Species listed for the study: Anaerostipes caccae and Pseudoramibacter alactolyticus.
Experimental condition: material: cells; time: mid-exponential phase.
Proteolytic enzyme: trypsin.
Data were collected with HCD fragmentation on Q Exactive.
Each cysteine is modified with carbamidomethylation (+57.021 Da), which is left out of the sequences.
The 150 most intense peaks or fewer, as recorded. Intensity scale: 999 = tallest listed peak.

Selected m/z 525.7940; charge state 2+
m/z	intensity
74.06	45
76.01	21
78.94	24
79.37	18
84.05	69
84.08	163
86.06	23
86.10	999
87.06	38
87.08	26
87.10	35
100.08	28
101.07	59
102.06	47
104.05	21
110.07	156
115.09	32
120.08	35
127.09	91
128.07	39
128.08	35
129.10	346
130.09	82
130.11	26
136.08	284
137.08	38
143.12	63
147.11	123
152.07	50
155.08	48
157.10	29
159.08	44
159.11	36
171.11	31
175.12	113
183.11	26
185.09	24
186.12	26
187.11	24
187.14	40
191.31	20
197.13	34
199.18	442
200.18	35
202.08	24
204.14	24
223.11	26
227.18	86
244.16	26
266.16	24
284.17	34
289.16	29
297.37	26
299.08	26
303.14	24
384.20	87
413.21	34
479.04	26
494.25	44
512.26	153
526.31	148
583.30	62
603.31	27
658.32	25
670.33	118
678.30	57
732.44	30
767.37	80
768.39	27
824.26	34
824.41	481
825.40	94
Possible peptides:
1) IIGPSAPMHK - firm
PTMs: none
Precursor mass error: +4.1 ppm
Matched intensity: 67%
Cleavages seen: 7 of 9
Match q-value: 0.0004
From protein: Transcriptional regulator, effector binding domain protein (ANACAC_03084, B0MHX2)
Protein's organism: Anaerostipes caccae
Residues the ladder does not order: P7-M8
Ion assignments: y1+ = 147.11, y2+ = 284.17, y4+ = 512.26, y5+ = 583.30, y6+ = 670.33, y7++ = 384.20, y8+ = 824.41, b2+ = 227.18, y1-H2O+ = 129.10, y1-NH3+ = 130.09, y2-H2O+ = 266.16, y4-H2O+ = 494.25, a2+ = 199.18, int(GP-CO) = 127.09, int(IG-CO) = 143.12, int(GP) = 155.08, int(PS-CO) = 157.10, int(SA) = 159.08, int(IG) = 171.11, int(PS) = 185.09, imm(K-NH3) = 84.08, imm(L/I) = 86.10, imm(M) = 104.05, imm(H) = 110.07, imm(L/I) iso1 = 87.10, y1-H2O+ iso1 = 130.11, a2+ iso1 = 200.18, y8+ iso1 = 825.40